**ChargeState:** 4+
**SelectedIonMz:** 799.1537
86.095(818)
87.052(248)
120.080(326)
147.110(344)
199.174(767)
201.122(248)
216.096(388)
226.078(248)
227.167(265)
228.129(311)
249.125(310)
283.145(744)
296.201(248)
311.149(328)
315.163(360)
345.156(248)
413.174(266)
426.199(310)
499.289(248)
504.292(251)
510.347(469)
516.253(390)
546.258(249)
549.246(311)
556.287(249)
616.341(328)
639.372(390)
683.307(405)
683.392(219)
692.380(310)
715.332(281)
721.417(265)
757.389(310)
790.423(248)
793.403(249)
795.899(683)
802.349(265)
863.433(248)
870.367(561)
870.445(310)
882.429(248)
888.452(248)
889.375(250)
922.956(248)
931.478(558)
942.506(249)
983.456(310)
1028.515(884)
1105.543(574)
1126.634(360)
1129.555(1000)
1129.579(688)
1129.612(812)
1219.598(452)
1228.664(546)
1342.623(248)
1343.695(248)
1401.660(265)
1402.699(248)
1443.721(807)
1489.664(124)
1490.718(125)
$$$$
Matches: {"LLSSGSFGNLENLSLAFTNVTSAC[Carbamidomethyl]AEHLIK": "very likely, 90%"}
Monoisotopic mass: 3192.6125 Da
Precursor error: -8.4 ppm
Backbone bonds with an ion: 12 of 29
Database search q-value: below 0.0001
Protein match: C-Maf-inducing protein (CMIP, Q8IY22)
Protein positions: 655-684
Neutral mass: 3192.586 Da
Order not fixed by the main ion series: L1-N9, L10-E11, S14-A16, T18-V20, S22-A23, C24-A25, H27-I29
Fragment annotation:
immonium L/I: 86.095
immonium F: 120.080
y1+: 147.110
b3-H2O+: 296.201
NLS internal: 315.163
y4+: 510.347
y10-H2O++: 556.287
y5+: 639.372
y14++: 795.899
b9+: 863.433
y7+: 870.445
y17-NH3++: 922.956
y17++: 931.478
y9+: 1028.515
b11+: 1105.543
y10+: 1129.579
b12+: 1219.598
b14-NH3+: 1402.699
y13+: 1443.721

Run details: Organism(s): Homo sapiens. Shotgun proteome profiling of a human induced pluripotent stem cell line using a long monolithic silica C18 column without prefractionation. Replicate injections were measured to build a protein database; no experimental comparison is designed. Tryptic peptides from 4 µg cell lysate, injected onto 2 m monolithic silica C18 capillary column (100 µm i.d.), 8 h gradient at 500 nL/min, TripleTOF 5600. Conditions of this sample: material: induced pluripotent stem cells; strain: 32R1-P32. The digestion used trypsin. Note that the instrument was TripleTOF 5600.